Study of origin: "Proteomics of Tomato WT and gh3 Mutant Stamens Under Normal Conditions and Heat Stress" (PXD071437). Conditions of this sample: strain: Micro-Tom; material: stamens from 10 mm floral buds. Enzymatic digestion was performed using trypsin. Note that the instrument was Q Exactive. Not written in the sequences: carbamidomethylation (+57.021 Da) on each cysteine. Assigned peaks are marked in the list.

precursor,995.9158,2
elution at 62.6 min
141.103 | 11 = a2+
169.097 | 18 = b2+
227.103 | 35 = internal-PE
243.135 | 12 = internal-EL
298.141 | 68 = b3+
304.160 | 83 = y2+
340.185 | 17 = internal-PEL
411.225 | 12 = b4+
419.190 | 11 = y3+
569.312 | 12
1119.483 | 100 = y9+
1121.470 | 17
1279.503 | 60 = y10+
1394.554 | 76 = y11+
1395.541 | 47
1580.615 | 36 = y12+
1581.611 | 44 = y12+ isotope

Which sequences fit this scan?
APELWDCPSQCDIDER (99%)

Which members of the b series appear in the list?
b2, b3 and b4.

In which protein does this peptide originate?
non-specific serine/threonine protein kinase (LOC101265629, A0A3Q7FSL4), residues 239 to 254 (not unique: other genes encoding it, 1).